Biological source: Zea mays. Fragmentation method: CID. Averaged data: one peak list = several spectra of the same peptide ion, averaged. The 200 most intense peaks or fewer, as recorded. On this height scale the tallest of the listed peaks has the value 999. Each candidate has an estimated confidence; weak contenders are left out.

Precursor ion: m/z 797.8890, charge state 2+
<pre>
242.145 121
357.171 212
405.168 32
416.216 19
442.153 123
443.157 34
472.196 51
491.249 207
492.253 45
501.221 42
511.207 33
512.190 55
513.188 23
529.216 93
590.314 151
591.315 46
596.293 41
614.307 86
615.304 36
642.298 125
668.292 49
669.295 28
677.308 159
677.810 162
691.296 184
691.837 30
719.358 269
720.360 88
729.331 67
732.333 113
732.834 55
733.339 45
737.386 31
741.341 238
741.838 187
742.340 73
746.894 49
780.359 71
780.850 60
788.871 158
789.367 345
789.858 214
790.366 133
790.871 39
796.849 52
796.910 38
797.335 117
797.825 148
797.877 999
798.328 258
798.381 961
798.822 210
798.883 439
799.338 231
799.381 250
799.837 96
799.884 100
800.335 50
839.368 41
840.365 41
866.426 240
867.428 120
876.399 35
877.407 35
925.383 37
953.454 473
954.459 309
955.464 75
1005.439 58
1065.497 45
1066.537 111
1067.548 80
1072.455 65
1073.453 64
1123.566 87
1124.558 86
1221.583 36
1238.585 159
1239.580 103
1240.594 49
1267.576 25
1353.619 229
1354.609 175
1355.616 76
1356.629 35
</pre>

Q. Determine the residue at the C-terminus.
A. Residue: arginine (R).

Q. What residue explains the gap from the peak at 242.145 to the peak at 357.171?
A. Subtraction gives 115.026, which matches the residue mass of aspartate (D) (115.027).

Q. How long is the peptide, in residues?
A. It contains 14 residues.

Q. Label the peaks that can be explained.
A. 242.145: b2 | 357.171: b3 | 472.196: b4 | 491.249: y4 | 492.253: y4 isotope | 501.221: a5 | 511.207: b5-18 | 512.190: b5-17 | 513.188: b5-17 isotope | 529.216: b5 | 590.314: y5 | 591.315: y5 isotope | 614.307: a6 | 615.304: a6 isotope | 642.298: b6 | 677.308: y12^2 | 677.810: y12^2 isotope | 719.358: y6 | 720.360: y6 isotope | 729.331: b7 | 732.333: y13-18^2 | 732.834: y13-18^2 isotope | 733.339: y13-18^2 2nd isotope | 741.341: y13^2 | 741.838: y13^2 isotope | 742.340: y13^2 2nd isotope | 788.871: parent-18^2 | 789.367: parent-17^2 | 789.858: parent-17^2 isotope | 790.366: parent-17^2 2nd isotope | 790.871: parent-17^2 3rd isotope | 797.877: parent^2 | 798.381: parent^2 isotope | 798.883: parent^2 2nd isotope | 799.381: parent^2 3rd isotope | 866.426: y7 | 867.428: y7 isotope | 876.399: b8 | 877.407: b8 isotope | 953.454: y8 | 954.459: y8 isotope | 955.464: y8 2nd isotope | 1005.439: b9 | 1066.537: y9 | 1067.548: y9 isotope | 1123.566: y10 | 1124.558: y10 isotope | 1238.585: y11 | 1239.580: y11 isotope | 1240.594: y11 2nd isotope | 1353.619: y12 | 1354.609: y12 isotope | 1355.616: y12 2nd isotope | 1356.629: y12 3rd isotope

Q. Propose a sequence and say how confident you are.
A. LQDN[+0.9840]GLSFEVNTTR, 99%

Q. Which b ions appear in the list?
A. b2, b3, b4, b5, b6, b7, b8 and b9.

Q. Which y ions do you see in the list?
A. y4, y5, y6, y7, y8, y9, y10, y11, y12 and y13.

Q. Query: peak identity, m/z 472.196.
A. m/z 472.196 = b4; the first 4 residues (LQDN), charge 1+.